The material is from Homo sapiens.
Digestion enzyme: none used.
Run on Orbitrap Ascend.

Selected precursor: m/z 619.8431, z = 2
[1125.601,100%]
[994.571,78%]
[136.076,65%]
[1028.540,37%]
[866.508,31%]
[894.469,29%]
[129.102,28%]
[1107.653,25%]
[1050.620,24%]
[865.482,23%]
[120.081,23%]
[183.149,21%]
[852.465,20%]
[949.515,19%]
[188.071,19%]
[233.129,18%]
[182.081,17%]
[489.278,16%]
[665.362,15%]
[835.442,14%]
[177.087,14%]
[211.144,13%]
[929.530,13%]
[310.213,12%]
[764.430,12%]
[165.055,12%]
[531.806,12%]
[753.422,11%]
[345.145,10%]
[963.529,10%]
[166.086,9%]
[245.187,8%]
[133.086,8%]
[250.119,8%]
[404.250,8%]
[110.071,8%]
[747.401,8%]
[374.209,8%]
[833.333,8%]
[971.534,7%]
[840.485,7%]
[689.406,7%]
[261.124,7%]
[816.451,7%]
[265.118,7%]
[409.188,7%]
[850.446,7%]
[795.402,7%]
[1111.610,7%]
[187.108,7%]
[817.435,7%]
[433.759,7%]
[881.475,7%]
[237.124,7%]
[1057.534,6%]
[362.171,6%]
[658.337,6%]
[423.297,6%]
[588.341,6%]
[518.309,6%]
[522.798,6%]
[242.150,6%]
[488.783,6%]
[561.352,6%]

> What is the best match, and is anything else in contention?
LPYTVNFKVSA
Assignment confidence: firm
Close rivals: n/a

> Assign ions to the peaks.
y2 = 177.087 | y4 = 404.250 | y6 = 665.362 | y7 = 764.430 | y8 = 865.482 | y9 = 1028.540 | y10 = 1125.601 | b2 = 211.144 | b3 = 374.209 | b7 = 835.442 | b8 = 963.529 | b9++ = 531.806 | y7-NH3 = 747.401 | b7-H2O = 817.435 | b9-H2O++ = 522.798 | a2 = 183.149 | VS internal = 187.108 | PY-CO internal = 233.129 | YT-CO internal = 237.124 | PY internal = 261.124 | YT internal = 265.118 | PYT internal = 362.171 | imm(F) = 120.081 | imm(Y) = 136.076

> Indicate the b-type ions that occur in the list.
b2, b3, b7, b8 and b9.